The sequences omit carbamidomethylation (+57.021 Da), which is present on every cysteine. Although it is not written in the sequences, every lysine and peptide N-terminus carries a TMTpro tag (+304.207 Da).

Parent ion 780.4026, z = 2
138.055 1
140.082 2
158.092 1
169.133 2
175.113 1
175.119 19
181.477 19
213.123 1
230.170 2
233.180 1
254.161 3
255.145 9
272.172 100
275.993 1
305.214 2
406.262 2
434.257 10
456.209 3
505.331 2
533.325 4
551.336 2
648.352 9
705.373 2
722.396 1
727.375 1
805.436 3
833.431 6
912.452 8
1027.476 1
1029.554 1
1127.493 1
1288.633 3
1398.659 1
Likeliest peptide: EVN[Deamidated]GQPVGSDPR (99%)
Modified residues: deamidation on N3
Molecular formula: C59[13C]7H107N17[15N]2O24
Theoretical neutral mass: 1558.7912 Da
Mass error: -0.3 ppm
Explained intensity: 84%
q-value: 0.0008
Precursor neutral mass: 1558.791 Da
Annotation:
175.119 → y1
272.172 → y2
727.375 → y7
912.452 → y9
1027.476 → y10
434.257 → b1
533.325 → b2
648.352 → b3
705.373 → b4
833.431 → b5
1029.554 → b7
1288.633 → b10
158.092 → y1-NH3
254.161 → y2-H2O
255.145 → y2-NH3
406.262 → a1
505.331 → a2
805.436 → a5
456.209 → internal PVGSD
305.214 → cleaved tag

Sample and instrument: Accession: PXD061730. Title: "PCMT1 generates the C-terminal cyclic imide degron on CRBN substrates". Species in the dataset: Homo sapiens and Mus musculus. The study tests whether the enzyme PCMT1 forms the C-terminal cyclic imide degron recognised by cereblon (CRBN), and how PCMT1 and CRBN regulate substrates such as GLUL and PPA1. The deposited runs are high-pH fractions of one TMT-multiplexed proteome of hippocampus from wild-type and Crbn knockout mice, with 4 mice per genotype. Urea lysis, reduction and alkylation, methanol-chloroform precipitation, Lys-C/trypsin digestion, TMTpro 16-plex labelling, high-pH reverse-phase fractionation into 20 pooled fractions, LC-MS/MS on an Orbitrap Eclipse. Sample details: run type: fraction series; material: hippocampus; tmt channels: wild type and Crbn knockout mice (4 each); fraction: 10. Digest: trypsin. The mass spectrometer used was Orbitrap Eclipse, with HCD as the fragmentation method.